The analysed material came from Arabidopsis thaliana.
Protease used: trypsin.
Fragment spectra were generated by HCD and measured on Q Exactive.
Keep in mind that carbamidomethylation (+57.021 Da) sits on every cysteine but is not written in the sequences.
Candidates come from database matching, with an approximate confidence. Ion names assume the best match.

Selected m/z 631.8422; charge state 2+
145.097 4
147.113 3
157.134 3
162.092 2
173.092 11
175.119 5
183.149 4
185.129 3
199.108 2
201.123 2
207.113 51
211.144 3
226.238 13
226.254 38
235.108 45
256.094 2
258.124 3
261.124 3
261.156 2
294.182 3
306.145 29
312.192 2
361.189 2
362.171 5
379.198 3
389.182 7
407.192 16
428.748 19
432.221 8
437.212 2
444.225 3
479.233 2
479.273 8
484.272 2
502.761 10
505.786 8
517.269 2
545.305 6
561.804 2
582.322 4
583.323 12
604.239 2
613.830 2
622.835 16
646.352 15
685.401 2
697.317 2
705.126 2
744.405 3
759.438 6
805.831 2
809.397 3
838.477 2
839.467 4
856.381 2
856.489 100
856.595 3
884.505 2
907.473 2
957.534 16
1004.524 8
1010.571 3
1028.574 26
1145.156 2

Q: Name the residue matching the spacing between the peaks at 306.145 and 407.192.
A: They sit 101.047 apart, and that matches threonine (T) (residue mass 101.048).

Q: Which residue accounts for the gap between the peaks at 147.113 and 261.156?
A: Taking the difference yields 114.043, in agreement with asparagine (N), residue mass 114.043.

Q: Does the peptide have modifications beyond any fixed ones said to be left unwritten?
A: None.

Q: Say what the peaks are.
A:
* 856.489 = y8
* 207.113 = a2
* 235.108 = b2
* 306.145 = b3
* 1028.574 = y10
* 428.748 = y8 2+
* 407.192 = b4
* 957.534 = y9
* 622.835 = prec-H2O 2+
* 646.352 = y6
* 173.092 = int AT
* 479.273 = y9 2+
* 432.221 = y4
* 505.786 = y10-H2O 2+
* 389.182 = b4-H2O
* 545.305 = y5
* 759.438 = y7
* 839.467 = y8-NH3
* 183.149 = int PL-CO
* 145.097 = int AT-CO
* 147.113 = y1
* 379.198 = a4
* 211.144 = int PL
* 1010.571 = y10-H2O
* 294.182 = int TPL-H2O
* 312.192 = int TPL
* 838.477 = y8-H2O
* 261.156 = y2
* 199.108 = int TP

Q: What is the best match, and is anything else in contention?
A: SFATPLTLGNNK
ID confidence: secure